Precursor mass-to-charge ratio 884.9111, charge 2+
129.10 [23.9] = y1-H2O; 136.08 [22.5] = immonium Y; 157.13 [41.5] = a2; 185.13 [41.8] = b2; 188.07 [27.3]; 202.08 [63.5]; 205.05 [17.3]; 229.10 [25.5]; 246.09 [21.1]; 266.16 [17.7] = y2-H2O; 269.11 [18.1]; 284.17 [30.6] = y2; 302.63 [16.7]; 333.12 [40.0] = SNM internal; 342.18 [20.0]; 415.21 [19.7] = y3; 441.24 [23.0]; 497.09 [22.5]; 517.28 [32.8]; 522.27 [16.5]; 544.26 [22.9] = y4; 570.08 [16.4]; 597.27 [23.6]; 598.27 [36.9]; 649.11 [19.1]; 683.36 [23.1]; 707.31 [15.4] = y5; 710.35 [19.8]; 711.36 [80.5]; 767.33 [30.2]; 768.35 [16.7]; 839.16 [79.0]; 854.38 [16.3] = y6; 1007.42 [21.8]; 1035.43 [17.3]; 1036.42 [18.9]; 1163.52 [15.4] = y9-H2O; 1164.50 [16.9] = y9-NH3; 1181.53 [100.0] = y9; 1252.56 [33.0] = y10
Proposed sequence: ALSNMAPTEFYEMHK (90%)
Molecular formula: C78H117N19O24S2
Calculated monoisotopic mass: 1767.7960 Da
Matched intensity: 39%
Bonds covered: 8 of 14
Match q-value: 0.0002
Observed mass: 1767.808 Da
Order taken from the database: A1-L2, S3-M5, P7-E9, H14-K15

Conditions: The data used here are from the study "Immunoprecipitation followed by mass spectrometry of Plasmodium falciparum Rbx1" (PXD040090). The biological source of the sample is Plasmodium falciparum 3D7. Experimental condition: treatment: Myc-Trap immunoprecipitation; extract: anti-Myc immunoprecipitate eluate. Cleaved with trypsin. Fragmentation was carried out by HCD, with Q Exactive HF as the instrument.